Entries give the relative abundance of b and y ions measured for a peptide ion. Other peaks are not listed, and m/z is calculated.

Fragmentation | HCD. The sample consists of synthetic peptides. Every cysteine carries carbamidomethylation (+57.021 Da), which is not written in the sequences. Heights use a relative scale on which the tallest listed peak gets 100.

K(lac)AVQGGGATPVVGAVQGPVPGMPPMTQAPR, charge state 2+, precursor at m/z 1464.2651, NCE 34
[175.119,6] y1 | [272.160,12] b2 | [272.172,13] y2 | [343.209,9] y3 | [371.229,23] b3 |
[471.267,4] y4 | [499.287,8] b4 | [572.315,4] y5 | [613.330,5] b6 | [741.389,8] b8 |
[800.408,6] y7 | [842.437,12] b9 | [897.461,100] y8 | [1028.502,4] y9 | [1038.558,5] b11 |
[1137.626,4] b12 | [1182.576,65] y11 | [1378.697,13] y13 | [1435.719,21] y14 | [1563.777,12] y15 |
[1662.845,5] y16 | [1790.904,10] y18

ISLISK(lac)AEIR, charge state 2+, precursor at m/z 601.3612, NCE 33
[175.119,9] y1 | [201.123,18] b2 | [288.203,12] y2 | [314.207,10] b3 | [344.703,1] y5²⁺ |
[388.219,3] y6²⁺ | [417.246,4] y3 | [427.292,1] b4 | [444.761,2] y7²⁺ | [488.283,14] y4 |
[501.303,1] y8²⁺ | [514.324,1] b5 | [688.399,14] y5 | [775.431,100] y6 | [888.515,50] y7 |
[1001.599,24] y8 | [1088.631,31] y9

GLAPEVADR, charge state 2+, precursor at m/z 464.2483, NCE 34
[171.113,91] b2 | [175.119,74] y1 | [242.150,11] b3 | [290.146,5] y2 | [343.677,98] y6²⁺ |
[361.183,26] y3 | [379.196,3] y7²⁺ | [460.251,83] y4 | [589.294,74] y5 | [686.347,100] y6 |
[757.384,33] y7

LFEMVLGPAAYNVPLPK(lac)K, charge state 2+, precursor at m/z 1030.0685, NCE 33
[147.113,5] y1 | [261.160,34] b2 | [347.229,9] y2 | [390.202,51] b3 | [444.282,100] y3 |
[521.243,17] b4 | [557.366,3] y4 | [620.311,9] b5 | [654.419,77] y5 | [733.395,2] b6 |
[753.487,9] y6 | [790.417,2] b7 | [867.530,7] y7 | [1030.593,5] y8 | [1101.630,6] y9 |
[1172.667,2] y10 | [1269.720,28] y11 | [1326.742,44] y12 | [1439.826,21] y13 | [1538.894,5] y14 |
[1669.935,1] y15

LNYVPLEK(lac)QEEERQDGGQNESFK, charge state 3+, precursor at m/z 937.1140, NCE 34
[147.113,7] y1 | [228.134,100] b2 | [294.181,8] y2 | [381.213,13] y3 | [391.198,59] b3 |
[490.266,3] b4 | [510.256,4] y4 | [624.299,5] y5 | [633.297,1] y11²⁺ | [697.818,1] y12²⁺ |
[752.357,1] y6 | [809.379,2] y7 | [826.861,2] y14²⁺ | [866.400,14] y8 | [890.890,3] y15²⁺ |
[981.427,3] y9 | [990.948,8] y16²⁺ | [1055.470,13] y17²⁺ | [1109.486,1] y10 | [1112.012,5] y18²⁺ |
[1160.538,77] y19²⁺ | [1210.072,5] y20²⁺ | [1265.587,5] y11 | [1291.604,3] y21²⁺ | [1394.630,2] y12 |
[1523.672,3] y13 | [1652.715,3] y14 | [1780.773,2] y15

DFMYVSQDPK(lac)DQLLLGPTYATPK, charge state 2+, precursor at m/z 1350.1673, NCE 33
[147.113,8] y1 | [244.166,35] y2 | [263.103,80] b2 | [345.213,22] y3 | [394.143,99] b3 |
[416.250,7] y4 | [557.206,36] b4 | [579.314,8] y5 | [656.275,17] b5 | [680.361,2] y6 |
[743.307,5] b6 | [777.414,28] y7 | [834.436,100] y8 | [857.475,5] y15²⁺ | [871.365,5] b7 |
[947.520,41] y9 | [986.392,2] b8 | [1060.604,32] y10 | [1173.688,13] y11 | [1301.746,12] y12 |
[1416.773,11] y13 | [1616.889,2] y14 | [1713.942,34] y15 | [1828.969,7] y16

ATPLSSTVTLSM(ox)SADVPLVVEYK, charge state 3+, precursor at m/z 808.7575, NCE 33
[147.113,8] y1 | [173.092,12] b2 | [270.145,5] b3 | [310.176,20] y2 | [383.229,4] b4 |
[424.250,14] y7²⁺ | [439.219,15] y3 | [470.261,3] b5 | [473.784,1] y8²⁺ | [531.297,1] y9²⁺ |
[538.287,25] y4 | [557.293,1] b6 | [637.356,15] y5 | [658.341,2] b7 | [750.440,7] y6 |
[757.409,2] b8 | [847.492,100] y7 | [858.457,2] b9 | [946.561,16] y8 | [971.541,2] b10 |
[1058.573,2] b11 | [1061.588,31] y9 | [1132.625,14] y10 | [1219.657,21] y11 | [1366.692,4] y12 |
[1453.724,5] y13 | [1478.704,1] b15 | [1566.808,1] y14 | [1667.856,1] y15

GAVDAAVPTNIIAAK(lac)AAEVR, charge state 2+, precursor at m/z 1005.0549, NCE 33
[129.066,1] b2 | [175.119,2] y1 | [228.134,4] b3 | [274.187,4] y2 | [343.161,6] b4 |
[403.230,1] y3 | [414.198,6] b5 | [474.267,1] y4 | [485.235,21] b6 | [545.304,2] y5 |
[584.304,4] b7 | [713.407,1] y13²⁺ | [745.420,2] y6 | [762.941,1] y14²⁺ | [768.425,1] b16²⁺ |
[816.457,4] y7 | [887.495,7] y8 | [1000.579,8] y9 | [1113.663,3] y10 | [1227.706,2] y11 |
[1328.753,2] y12 | [1425.806,100] y13 | [1524.874,8] y14 | [1595.911,3] y15 | [1666.949,1] y16 |
[1781.976,1] y17

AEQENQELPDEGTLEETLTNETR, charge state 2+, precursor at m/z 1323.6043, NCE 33
[175.119,18] y1 | [276.167,14] y2 | [329.146,10] b3 | [405.209,5] y3 | [458.188,8] b4 |
[519.252,10] y4 | [572.231,11] b5 | [620.300,19] y5 | [700.290,5] b6 | [733.384,14] y6 |
[829.332,11] b7 | [834.432,17] y7 | [942.416,6] b8 | [963.474,17] y8 | [1092.517,17] y9 |
[1205.601,14] y10 | [1306.649,15] y11 | [1363.670,19] y12 | [1492.713,21] y13 | [1704.792,100] y15 |
[1817.876,11] y16 | [1946.919,8] y17

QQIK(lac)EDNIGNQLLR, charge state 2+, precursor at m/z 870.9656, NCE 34
[175.119,42] y1 | [257.124,33] b2 | [288.203,11] y2 | [370.208,21] b3 | [401.287,10] y3 |
[529.346,6] y4 | [643.389,7] y5 | [700.410,75] y6 | [813.494,20] y7 | [927.537,50] y8 |
[1042.564,57] y9 | [1171.607,100] y10 | [1371.723,81] y11 | [1484.807,52] y12